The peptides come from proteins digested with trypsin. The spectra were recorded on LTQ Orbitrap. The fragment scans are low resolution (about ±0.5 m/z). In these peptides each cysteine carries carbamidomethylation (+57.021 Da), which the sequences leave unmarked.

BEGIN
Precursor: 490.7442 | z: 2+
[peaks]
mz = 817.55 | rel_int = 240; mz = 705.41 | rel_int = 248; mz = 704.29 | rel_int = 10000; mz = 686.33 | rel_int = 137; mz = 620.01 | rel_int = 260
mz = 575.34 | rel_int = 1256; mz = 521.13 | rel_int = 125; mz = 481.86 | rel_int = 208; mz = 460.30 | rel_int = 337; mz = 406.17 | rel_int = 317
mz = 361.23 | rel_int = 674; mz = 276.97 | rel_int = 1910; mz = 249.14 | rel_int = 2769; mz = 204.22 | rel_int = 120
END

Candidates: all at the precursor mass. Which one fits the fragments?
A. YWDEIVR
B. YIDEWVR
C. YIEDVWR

C, that is, YIEDVWR. Ion matches (b and y): 1 for A, 5 for B and 9 for C.

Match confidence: 99%
Ions assigned: 249.14 = a2 | 276.97 = b2 | 361.23 = y2 | 406.17 = b3 | 460.30 = y3 | 481.86 = precursor-H2O(2+) | 521.13 = b4 | 575.34 = y4 | 686.33 = y5-H2O | 704.29 = y5 | 705.41 = y5 M+1 | 817.55 = y6